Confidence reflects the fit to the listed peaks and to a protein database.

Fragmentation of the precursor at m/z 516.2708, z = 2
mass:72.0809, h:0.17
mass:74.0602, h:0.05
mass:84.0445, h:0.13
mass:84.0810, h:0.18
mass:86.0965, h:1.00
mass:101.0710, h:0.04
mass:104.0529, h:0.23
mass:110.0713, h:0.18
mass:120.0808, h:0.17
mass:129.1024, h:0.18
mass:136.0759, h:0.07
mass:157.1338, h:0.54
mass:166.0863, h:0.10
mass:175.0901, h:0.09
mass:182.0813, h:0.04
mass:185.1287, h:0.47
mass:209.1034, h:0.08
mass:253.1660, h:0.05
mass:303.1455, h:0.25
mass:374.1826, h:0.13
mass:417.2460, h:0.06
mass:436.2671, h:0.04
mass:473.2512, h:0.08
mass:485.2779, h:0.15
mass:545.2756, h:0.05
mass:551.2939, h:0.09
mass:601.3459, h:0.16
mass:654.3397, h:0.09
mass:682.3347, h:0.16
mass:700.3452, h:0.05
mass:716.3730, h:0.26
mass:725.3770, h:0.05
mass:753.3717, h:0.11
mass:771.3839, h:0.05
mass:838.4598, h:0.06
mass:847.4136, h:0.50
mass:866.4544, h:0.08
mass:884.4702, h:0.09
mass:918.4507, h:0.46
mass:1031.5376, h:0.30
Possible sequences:
1. LAMDKVAHF	firm, 99%
Precursor error: +0.1 ppm; Backbone bonds with an ion: 8 of 8; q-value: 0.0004; Protein match: Tectonic-like complex member MKS1 (MKS1, Q9NXB0); Position in protein: 363-371; Neutral mass: 1030.527 Da; Order taken from the database: none
Annotation: {"72.0809": "imm(V)", "84.0810": "imm(K-NH3)", "86.0965": "imm(L/I)", "104.0529": "imm(M)", "110.0713": "imm(H)", "120.0808": "imm(F)", "157.1338": "a(2)", "166.0863": "y(1)", "185.1287": "b(2)", "209.1034": "internal AH", "303.1455": "y(2)", "374.1826": "y(3)", "436.2671": "internal KVAH", "473.2512": "y(4)", "601.3459": "y(5)", "716.3730": "y(6)", "838.4598": "a(8)", "847.4136": "y(7)", "866.4544": "b(8)", "918.4507": "y(8)", "1031.5376": "p"}

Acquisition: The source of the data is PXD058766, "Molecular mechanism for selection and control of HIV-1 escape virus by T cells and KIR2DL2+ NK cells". Organisms in this study: Homo sapiens and Human immunodeficiency virus 1. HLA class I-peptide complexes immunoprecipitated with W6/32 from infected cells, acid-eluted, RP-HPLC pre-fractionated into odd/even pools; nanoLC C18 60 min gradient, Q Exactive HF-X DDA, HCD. Sample conditions: strain: CD4.221-C*12:02; material: B lymphoblastoid cells; treatment: HIV-1 NL4-3 PolV472A infection; genotype: virus Pol V472A mutant; time: 3 days post infection; extract: HLA class I peptides (W6/32 immunoprecipitation); fraction: even fraction pool. Keep in mind that nobody digested this sample with a protease before measuring it.